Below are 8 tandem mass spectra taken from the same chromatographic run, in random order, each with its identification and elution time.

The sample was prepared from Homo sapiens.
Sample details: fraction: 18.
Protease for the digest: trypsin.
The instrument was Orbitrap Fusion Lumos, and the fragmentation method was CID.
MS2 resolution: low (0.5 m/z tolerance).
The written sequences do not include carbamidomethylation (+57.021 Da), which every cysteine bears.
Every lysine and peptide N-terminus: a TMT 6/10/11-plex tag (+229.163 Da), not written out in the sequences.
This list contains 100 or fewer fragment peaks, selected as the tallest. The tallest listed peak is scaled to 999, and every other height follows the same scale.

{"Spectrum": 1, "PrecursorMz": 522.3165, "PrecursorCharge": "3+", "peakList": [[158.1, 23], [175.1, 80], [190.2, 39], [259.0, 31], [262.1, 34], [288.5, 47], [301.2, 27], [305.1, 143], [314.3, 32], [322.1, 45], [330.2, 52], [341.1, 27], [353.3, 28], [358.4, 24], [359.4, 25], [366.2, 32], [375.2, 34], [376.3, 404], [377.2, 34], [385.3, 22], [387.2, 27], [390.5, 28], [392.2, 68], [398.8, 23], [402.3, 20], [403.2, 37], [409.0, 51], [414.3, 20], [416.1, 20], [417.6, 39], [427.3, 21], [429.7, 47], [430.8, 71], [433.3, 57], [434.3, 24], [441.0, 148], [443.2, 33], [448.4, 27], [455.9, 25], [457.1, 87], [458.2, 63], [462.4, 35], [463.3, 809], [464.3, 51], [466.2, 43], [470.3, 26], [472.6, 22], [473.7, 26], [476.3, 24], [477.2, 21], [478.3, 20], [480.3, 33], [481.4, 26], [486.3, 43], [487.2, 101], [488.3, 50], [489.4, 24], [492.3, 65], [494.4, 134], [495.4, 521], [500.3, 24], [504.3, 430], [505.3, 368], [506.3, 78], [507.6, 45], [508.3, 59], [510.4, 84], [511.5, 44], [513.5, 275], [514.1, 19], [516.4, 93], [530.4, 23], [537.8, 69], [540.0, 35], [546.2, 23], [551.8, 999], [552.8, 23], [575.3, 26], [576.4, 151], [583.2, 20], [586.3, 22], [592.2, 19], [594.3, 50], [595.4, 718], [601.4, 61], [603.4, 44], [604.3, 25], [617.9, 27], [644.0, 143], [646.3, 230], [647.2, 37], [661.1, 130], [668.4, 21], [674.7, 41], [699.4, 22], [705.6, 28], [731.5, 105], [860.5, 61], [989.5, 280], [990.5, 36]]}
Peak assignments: y1 +K (376.3) | y2 +S (463.3) | y3 +I (576.4) | b3 +FLL (603.4) | b4 +Q (731.5) | b5 +E (860.5) | b6 +E (989.5) | b6++ (495.4) | b7++ +I (551.8) | a2 (462.4) | p-H2O+++ (516.4) | y2 M+1 (464.3) | b6 M+1 (990.5)
Possible identities: {"FLLQEEISK": "high, 99%"}
RT (min): 103.3

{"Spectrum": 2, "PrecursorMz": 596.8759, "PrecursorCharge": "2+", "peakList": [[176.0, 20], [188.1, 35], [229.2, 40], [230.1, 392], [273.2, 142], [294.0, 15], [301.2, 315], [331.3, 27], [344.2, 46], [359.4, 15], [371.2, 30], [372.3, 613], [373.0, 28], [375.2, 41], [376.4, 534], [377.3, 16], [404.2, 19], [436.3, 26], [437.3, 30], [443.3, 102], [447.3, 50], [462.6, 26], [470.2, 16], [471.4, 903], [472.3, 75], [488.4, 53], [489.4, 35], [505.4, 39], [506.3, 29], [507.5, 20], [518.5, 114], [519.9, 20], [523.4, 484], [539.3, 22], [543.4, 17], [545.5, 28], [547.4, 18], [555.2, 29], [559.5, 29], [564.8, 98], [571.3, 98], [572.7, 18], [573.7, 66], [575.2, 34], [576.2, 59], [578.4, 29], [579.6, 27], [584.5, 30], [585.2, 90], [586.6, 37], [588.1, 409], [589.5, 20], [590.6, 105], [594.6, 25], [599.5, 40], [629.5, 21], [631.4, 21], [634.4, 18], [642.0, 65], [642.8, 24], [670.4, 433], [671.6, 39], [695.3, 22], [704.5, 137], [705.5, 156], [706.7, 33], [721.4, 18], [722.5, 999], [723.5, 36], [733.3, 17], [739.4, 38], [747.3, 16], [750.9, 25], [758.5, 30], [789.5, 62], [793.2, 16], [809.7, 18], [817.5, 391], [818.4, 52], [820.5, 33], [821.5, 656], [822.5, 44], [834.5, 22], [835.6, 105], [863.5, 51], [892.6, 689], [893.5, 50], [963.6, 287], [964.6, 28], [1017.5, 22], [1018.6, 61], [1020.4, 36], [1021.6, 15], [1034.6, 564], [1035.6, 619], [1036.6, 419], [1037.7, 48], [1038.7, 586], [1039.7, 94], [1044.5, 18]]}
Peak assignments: y1 +K (376.4) | y2 +F (523.4) | y4 +QA (722.5) | y5 +V (821.5) | y6 +A (892.6) | b1 +A (301.2) | b2 +A (372.3) | b3 +V (471.4) | b4 +Q (599.5) | b5 +A (670.4) | b6 +F (817.5) | y2-H2O (505.4) | y4-H2O (704.5) | y4-NH3 (705.5) | a1 (273.2) | a2 (344.2) | a3 (443.3) | a6 (789.5) | p-H2O++ (588.1) | y1 M+1 (377.3) | b3 M+1 (472.3) | b5 M+1 (671.6) | y4-NH3 M+1 (706.7) | y4 M+1 (723.5) | b6 M+1 (818.4) | y5 M+1 (822.5) | y6 M+1 (893.5)
Possible identities: {"AAVQAFK": "high, 99%"}
RT (min): 56.4

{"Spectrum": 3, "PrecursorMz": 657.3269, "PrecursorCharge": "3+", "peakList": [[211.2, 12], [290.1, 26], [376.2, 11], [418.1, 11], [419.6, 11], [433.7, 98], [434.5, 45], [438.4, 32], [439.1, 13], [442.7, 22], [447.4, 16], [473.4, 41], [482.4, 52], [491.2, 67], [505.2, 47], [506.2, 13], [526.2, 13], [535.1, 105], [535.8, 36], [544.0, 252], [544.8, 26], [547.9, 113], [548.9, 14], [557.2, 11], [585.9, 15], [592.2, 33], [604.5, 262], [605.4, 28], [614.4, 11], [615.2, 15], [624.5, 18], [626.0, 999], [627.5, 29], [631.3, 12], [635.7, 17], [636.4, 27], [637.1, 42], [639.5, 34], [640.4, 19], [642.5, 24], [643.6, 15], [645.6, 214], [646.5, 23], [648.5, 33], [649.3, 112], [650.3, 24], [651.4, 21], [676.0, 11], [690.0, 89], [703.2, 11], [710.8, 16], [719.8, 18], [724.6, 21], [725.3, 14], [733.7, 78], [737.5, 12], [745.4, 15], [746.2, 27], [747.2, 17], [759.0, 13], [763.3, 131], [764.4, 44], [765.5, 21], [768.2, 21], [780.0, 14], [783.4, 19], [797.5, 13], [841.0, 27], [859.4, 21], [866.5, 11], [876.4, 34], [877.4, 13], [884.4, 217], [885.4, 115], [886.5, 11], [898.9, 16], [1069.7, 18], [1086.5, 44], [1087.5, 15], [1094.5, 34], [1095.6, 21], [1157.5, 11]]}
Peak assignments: y2 +DR (290.1) | y4 +SQ (505.2) | y5 +S (592.2) | y6 +G (649.3) | y7 +N (763.3) | y8 +L (876.4) | y10 +PL (1086.5) | y10++ (544.0) | b6 (884.4) | b8 +PL (1094.5) | b8++ (547.9) | b9++ +L (604.5) | b11++ +NG (690.0) | b14++ +SSQ (841.0) | y8-NH3 (859.4) | y10-H2O++ or y10-NH3++ (535.1) | y4 M+1 (506.2) | y6 M+1 (650.3) | y7 M+1 (764.4) | y8 M+1 (877.4) | b6 M+1 (885.4) | y10 M+1 (1087.5) | b8 M+1 (1095.6)
Possible identities: {"YSSDTTPLLNGSSQDR": "high, 99%"}
RT (min): 57.7

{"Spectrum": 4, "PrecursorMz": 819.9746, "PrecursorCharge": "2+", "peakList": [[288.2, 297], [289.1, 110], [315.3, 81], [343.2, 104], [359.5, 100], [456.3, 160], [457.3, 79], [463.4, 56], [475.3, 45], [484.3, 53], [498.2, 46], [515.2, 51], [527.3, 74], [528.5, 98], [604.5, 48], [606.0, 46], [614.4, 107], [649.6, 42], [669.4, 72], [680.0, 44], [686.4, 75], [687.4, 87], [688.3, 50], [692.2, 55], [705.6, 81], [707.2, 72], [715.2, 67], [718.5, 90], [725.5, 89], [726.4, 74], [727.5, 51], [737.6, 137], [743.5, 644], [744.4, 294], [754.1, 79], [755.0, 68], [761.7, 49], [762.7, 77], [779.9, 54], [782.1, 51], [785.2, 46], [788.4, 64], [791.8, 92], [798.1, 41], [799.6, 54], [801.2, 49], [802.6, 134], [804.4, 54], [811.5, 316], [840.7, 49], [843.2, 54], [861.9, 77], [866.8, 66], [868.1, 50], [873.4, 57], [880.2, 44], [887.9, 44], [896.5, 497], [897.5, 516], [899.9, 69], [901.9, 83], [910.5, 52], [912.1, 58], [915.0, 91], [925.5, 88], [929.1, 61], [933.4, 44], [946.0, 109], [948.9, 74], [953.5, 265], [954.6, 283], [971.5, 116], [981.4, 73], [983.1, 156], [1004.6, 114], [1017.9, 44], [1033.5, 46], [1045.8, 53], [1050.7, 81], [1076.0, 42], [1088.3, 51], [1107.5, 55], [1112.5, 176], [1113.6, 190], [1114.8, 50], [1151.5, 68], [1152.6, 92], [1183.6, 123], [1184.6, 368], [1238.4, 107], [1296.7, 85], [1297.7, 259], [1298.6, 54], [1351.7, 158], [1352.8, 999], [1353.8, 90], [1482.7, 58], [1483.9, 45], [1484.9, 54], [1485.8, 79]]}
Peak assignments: y2 +LR (288.2) | y5 +PWD (686.4) | y6 +L (799.6) | y7 +P (896.5) | y9 +SE (1112.5) | y10 +A (1183.6) | y11 +L (1296.7) | b1 +L (343.2) | b2 +L (456.3) | b3 +A (527.3) | b4 +S (614.4) | b5 +E (743.5) | b7 +PL (953.5) | b8 +P (1050.7) | b10 +WD (1351.7) | y5-NH3 (669.4) | b5-H2O (725.5) | a1 (315.3) | a7 (925.5) | b5 M+1 (744.4)
Possible identities: {"LLASEPLPWDLR": "high, 99%"}
RT (min): 128.7

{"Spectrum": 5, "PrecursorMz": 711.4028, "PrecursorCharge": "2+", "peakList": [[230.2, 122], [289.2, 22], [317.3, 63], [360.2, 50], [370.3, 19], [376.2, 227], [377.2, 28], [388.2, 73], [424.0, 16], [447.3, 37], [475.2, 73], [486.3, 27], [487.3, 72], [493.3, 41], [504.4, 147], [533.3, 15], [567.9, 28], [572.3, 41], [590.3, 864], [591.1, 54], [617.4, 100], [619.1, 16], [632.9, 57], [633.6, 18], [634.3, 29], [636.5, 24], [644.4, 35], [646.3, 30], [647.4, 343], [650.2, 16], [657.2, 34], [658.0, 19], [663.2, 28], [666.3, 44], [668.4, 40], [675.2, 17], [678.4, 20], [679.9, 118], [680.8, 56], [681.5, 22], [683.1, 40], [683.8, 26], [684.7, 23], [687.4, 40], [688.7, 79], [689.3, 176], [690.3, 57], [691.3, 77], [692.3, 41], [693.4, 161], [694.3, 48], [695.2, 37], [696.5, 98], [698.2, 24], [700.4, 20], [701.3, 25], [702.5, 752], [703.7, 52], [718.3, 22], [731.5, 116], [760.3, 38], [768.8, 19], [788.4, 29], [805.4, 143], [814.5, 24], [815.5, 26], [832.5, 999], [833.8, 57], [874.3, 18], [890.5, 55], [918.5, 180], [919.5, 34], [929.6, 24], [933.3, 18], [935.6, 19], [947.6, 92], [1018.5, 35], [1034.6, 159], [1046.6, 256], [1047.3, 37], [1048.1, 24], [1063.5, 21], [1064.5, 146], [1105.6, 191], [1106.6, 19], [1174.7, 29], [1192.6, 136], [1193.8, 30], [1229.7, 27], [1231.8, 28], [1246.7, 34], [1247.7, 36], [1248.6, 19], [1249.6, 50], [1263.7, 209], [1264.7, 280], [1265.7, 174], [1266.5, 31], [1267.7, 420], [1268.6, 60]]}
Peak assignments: y1 +K (376.2) | y2 +Q (504.4) | y3 +L (617.4) | y4 +N (731.5) | y5 +T (832.5) | y6 +D (947.6) | y7 +S (1034.6) | y8 +A (1105.6) | b1 +S (317.3) | b2 +A (388.2) | b3 +S (475.2) | b4 +D (590.3) | b5 +T (691.3) | b6 +N (805.4) | b7 +L (918.5) | b8 +Q (1046.6) | y2-NH3 (487.3) | y5-H2O (814.5) | y5-NH3 (815.5) | y6-H2O (929.6) | b2-H2O (370.3) | b4-H2O (572.3) | b6-NH3 (788.4) | a1 (289.2) | a2 (360.2) | a3 (447.3) | a7 (890.5) | p-H2O++ (702.5) | y1 M+1 (377.2) | b4 M+1 (591.1) | b5 M+1 (692.3) | b7 M+1 (919.5) | y8 M+1 (1106.6)
Possible identities: {"SASDTNLQK": "high, 99%"}
RT (min): 33.9

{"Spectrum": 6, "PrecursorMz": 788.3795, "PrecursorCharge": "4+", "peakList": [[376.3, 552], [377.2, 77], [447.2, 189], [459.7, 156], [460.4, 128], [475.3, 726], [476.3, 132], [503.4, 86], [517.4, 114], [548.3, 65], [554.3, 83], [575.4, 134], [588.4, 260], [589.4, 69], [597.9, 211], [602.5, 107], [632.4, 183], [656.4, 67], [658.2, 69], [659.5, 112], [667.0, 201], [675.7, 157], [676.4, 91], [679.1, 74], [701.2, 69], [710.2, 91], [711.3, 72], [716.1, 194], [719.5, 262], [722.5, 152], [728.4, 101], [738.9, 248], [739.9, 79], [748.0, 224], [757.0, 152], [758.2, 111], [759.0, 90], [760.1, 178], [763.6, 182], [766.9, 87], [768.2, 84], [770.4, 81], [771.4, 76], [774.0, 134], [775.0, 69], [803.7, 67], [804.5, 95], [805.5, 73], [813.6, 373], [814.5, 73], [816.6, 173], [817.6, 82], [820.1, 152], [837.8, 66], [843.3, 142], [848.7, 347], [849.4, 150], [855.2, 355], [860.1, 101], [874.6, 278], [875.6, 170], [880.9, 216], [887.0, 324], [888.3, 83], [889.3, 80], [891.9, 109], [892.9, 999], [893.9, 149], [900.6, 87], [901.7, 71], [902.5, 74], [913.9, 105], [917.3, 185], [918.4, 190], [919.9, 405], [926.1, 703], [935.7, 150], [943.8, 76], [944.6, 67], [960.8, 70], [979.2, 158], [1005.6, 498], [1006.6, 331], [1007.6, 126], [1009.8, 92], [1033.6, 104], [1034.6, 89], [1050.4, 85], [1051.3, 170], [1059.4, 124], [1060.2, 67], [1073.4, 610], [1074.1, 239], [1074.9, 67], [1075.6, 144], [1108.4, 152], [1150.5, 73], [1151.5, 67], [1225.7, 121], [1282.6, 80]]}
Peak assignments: y1 +K (376.3) | y2 +V (475.3) | y3 +L (588.4) | y5 +DL (816.6) | y10++ (763.6) | y11++ +I (820.1) | y12++ +G (848.7) | y13++ +S (891.9) | y14++ +S (935.7) | b3 +ACS (548.3) | b12++ (728.4) | b13++ +G (757.0) | b14++ +I (813.6) | b16++ +CT (943.8) | b20++ (1225.7) | y15++ or b7 (979.2) | y1 M+1 (377.2) | y2 M+1 (476.3) | y3 M+1 (589.4) | y5 M+1 (817.6)
Possible identities: {"ACSPCSSQSSSSGICTDFWDLLVK": "high, 99%"}
RT (min): 151.6

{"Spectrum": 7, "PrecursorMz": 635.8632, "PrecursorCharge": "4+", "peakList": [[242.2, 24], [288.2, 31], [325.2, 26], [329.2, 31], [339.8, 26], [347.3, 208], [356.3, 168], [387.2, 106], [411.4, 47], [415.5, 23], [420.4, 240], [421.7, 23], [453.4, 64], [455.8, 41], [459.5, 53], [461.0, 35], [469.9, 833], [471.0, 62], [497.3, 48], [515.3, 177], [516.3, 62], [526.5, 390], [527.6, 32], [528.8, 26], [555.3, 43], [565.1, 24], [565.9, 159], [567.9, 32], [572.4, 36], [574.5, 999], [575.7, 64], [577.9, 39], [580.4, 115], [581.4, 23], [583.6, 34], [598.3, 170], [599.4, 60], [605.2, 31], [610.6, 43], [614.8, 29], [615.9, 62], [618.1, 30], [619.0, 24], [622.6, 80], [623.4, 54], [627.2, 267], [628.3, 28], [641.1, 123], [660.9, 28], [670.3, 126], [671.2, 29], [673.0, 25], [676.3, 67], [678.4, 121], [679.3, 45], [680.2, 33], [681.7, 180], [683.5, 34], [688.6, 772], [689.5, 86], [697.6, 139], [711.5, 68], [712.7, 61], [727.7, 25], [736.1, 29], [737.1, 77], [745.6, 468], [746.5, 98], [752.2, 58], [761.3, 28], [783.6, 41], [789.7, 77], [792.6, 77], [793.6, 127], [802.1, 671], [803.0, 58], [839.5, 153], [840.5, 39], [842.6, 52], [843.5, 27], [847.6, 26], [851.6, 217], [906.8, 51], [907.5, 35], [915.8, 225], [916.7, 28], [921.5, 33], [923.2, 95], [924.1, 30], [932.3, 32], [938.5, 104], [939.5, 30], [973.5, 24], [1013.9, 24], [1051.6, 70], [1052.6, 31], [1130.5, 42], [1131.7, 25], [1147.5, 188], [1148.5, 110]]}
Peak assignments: y2 +LR (288.2) | y3 +V (387.2) | y4 +Q (515.3) | y5 +Y (678.4) | y7 +EN (921.5) | y9 +PE (1147.5) | y9++ (574.5) | y11++ +TL (681.7) | y12++ +Q (745.6) | y13++ +L (802.1) | y14++ +V (851.6) | y15++ +Q (915.8) | b1 +V (329.2) | b4 +PAT (598.3) | b5 +L (711.5) | b5++ (356.3) | b6 +Q (839.5) | b6++ (420.4) | b7 +V (938.5) | b7++ (469.9) | b8 +L (1051.6) | b8++ (526.5) | b10++ +QT (641.1) | b11++ +L (697.6) | y9-NH3 (1130.5) | b4-H2O (580.4) | b11-H2O++ (688.6) | b15-H2O++ (923.2) | y4 M+1 (516.3) | b4-H2O M+1 (581.4) | b4 M+1 (599.4) | y5 M+1 (679.3) | b6 M+1 (840.5) | b7 M+1 (939.5) | b8 M+1 (1052.6) | y9 M+1 (1148.5)
Possible identities: {"VPATLQVLQTLPEENYQVLR": "high, 99%"}
RT (min): 136.7

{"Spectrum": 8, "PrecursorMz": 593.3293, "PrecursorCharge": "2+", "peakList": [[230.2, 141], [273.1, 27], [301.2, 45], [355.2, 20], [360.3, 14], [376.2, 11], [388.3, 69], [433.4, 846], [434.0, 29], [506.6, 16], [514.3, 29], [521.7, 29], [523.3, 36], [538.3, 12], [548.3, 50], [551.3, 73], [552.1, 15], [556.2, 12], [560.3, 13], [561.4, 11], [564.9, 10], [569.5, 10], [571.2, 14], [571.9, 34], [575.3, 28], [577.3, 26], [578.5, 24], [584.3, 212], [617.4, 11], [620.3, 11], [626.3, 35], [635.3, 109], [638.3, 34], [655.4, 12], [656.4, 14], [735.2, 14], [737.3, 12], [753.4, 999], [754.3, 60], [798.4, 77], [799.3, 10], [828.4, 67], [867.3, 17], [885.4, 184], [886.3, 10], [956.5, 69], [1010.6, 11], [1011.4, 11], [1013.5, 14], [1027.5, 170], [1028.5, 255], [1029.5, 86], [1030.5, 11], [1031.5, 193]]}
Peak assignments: y2 +GK (433.4) | y3 +D (548.3) | y4 +S (635.3) | y5 +Y (798.4) | y6 +S (885.4) | b1 +A (301.2) | b2 +S (388.3) | b3 +Y (551.3) | b4 +S (638.3) | b5 +D (753.4) | a1 (273.1) | a3 (523.3) | p-H2O++ (584.3) | b3 M+1 (552.1) | b5 M+1 (754.3) | y5 M+1 (799.3) | y6 M+1 (886.3)
Possible identities: {"ASYSDGK": "high, 99%"}
RT (min): 27.1